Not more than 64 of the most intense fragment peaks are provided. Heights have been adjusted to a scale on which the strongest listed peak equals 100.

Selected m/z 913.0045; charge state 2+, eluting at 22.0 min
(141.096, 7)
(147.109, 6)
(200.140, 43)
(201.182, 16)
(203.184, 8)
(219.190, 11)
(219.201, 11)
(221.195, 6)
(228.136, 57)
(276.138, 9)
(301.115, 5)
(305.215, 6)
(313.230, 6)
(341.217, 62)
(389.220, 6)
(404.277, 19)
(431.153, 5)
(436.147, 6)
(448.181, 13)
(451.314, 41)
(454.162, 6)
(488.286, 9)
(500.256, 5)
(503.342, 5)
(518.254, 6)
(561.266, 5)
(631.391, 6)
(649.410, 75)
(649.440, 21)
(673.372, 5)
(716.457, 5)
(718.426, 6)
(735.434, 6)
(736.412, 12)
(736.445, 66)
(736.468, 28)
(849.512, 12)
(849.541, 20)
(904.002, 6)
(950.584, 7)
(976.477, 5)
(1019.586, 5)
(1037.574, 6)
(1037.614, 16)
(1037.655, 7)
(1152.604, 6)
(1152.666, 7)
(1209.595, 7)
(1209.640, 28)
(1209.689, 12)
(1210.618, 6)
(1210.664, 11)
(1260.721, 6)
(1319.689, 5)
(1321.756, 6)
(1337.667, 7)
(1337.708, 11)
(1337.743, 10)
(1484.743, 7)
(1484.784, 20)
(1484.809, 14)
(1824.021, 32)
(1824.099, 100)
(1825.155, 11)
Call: NLIFQGDSTISPTK(itraq8) - near certain, 99%
Mods: an iTRAQ 8-plex tag on K14; Elemental formula: C74[13C]7H133N20[15N]O26; Monoisotopic mass: 1823.9936 Da; Cleavages seen: 11 of 13; Measured neutral mass: 1823.994 Da; Order not shown by the fragments: N1-L2, P12-T13
Ions assigned:
  649.410 y3
  736.445 y4
  341.217 b3
  228.136 b2
  200.140 a2
  451.314 y1
  1209.640 y9
  1484.784 y11
  849.541 y5
  1037.614 y7
  448.181 internal-FQGD
  1337.708 y10
  488.286 b4
  950.584 y6
  305.215 tag ion
  389.220 internal-IFQ
  718.426 y4-H2O
  904.002 parent-H2O 2+
  976.477 b9
  1019.586 y7-H2O
  1319.689 y10-H2O
  301.115 internal-QGD
  673.372 b6

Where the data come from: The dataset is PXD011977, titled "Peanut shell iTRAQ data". Sample species: Arachis hypogaea. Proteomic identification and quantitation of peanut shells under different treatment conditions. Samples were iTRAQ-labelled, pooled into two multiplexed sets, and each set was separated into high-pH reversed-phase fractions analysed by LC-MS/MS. Recorded for this sample: run type: fraction series; material: shell; extract: high-pH reversed-phase peptide fraction; itraq channels: mixed treatment conditions. The digestion used trypsin. Analysis was carried out on TripleTOF 5600.